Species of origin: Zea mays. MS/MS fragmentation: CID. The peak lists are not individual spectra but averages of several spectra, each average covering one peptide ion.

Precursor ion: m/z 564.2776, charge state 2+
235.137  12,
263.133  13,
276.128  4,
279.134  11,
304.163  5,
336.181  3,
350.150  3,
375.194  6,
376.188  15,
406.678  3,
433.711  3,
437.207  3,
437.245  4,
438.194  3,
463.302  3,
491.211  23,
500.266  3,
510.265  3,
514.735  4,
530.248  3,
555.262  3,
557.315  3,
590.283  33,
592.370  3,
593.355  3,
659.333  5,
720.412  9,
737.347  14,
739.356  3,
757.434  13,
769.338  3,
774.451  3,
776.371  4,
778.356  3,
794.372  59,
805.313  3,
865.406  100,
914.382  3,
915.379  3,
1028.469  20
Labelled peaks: 376.188: y4, 491.211: y5, 590.283: y6, 737.347: y7, 794.372: y8, 865.406: y9, 1028.469: y10, 514.735: y10++, 263.133: b2, 776.371: y8-H2O, 235.137: a2, 555.262: prec-H2O++, 276.128: internal AGF, 304.163: internal GFV, 375.194: internal AGFV
Top hit: VYAGFVDSGGR
Probability: 0.99
Modifications: none
Calculated monoisotopic mass: 1126.5407 Da